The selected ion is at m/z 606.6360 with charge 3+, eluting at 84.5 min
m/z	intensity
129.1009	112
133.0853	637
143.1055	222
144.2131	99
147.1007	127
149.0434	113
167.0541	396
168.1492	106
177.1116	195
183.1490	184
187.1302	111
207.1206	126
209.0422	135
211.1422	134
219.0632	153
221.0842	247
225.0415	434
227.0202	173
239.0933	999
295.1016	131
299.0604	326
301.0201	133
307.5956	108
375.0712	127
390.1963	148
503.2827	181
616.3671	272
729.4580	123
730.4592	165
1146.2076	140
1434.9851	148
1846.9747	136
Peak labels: 390.1963: y3+ +NEK, 503.2827: y4+ +I, 616.3671: y5+ +L, 729.4580: y6+ +I, 129.1009: y1-H2O+
Shortlist:
1. MEC(cam)SLEEPLILINEK (90%)
Modifications: carbamidomethylation on C3
Chemical formula: C78H132N18O27S2
Calculated mass: 1816.8951 Da
Explained intensity: 12%
Bond coverage: 4 of 14
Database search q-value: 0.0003
Organism: Nitrospira moscoviensis
Measured neutral mass: 1816.886 Da

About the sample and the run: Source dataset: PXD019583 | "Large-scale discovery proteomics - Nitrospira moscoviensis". Species sampled: Nitrospira moscoviensis. Digested with trypsin. MS instrument: Q Exactive.